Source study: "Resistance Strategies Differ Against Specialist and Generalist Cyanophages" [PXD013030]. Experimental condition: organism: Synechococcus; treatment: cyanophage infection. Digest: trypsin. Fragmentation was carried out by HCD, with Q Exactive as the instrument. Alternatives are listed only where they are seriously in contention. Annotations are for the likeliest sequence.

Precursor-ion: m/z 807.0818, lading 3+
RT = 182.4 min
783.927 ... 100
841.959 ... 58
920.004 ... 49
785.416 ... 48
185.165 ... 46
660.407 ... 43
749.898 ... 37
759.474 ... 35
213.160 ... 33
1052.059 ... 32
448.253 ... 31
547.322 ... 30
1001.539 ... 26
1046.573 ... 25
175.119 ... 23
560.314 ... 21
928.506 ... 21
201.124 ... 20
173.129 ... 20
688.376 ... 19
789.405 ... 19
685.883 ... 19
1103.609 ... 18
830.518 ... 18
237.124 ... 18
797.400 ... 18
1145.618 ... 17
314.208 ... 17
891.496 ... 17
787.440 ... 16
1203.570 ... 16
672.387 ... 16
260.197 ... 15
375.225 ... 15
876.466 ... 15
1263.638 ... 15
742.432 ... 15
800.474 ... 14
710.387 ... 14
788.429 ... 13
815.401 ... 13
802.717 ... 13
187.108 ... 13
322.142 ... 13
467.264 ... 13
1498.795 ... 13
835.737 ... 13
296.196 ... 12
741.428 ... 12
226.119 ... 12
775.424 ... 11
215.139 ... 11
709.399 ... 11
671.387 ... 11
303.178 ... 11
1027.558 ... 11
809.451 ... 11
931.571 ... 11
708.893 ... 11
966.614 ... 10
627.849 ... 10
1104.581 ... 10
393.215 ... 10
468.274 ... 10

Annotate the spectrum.
| m/z | ion |
|---|---|
| 175.119 | y1+ +R |
| 448.253 | y4+ +TAT |
| 547.322 | y5+ +V |
| 660.407 | y6+ +L |
| 759.474 | y7+ +V |
| 830.518 | y8+ +A |
| 931.571 | y9+ +T |
| 1103.609 | y11+ +GD |
| 1263.638 | y12+ +C[Carbamidomethyl] |
| 815.401 | b9+ |
| 1027.558 | b11+ +LV |
| 797.400 | b9-H2O+ |
| 296.196 | int(LVT-H2O) |
| 314.208 | int(LVT) |

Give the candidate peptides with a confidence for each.
* FAPQAGGSVLVEC[Carbamidomethyl]GDTAVLVTATR - confident, 99%

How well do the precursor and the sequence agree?
Calculated m/z: 807.0810; error: +0.9 ppm.

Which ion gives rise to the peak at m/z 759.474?
The peak at m/z 759.474 is the ion y7+, which here means the last 7 residues (VLVTATR), charge 1+.

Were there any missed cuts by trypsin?
There are none.

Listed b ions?
b9 and b11.